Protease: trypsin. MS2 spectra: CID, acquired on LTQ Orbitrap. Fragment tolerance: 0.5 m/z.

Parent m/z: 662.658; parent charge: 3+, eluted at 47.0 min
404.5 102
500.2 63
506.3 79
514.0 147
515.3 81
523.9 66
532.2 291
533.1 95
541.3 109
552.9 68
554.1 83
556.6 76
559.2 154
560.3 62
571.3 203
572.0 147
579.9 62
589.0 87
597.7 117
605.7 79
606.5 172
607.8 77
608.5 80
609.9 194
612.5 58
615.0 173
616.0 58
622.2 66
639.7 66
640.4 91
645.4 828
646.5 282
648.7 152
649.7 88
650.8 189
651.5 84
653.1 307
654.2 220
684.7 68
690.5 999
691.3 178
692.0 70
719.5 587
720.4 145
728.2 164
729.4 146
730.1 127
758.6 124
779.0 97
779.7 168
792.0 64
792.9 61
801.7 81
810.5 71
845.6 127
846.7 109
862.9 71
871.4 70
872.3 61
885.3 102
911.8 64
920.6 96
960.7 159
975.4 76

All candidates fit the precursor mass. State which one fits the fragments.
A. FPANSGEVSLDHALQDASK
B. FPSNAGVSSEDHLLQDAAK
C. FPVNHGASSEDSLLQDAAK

C. Number of matched b and y ions: 4 for A, 10 for B and 16 for C.

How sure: near certain, 99%
Annotation:
404.5: y4+
645.4: y6+
758.6: y7+
845.6: y8+
960.7: y9+
589.0: y11++
810.5: b8+
514.0: b10++
615.0: b12++
728.2: b14++
792.0: b15++
885.3: b17++
646.5: y6+ isotope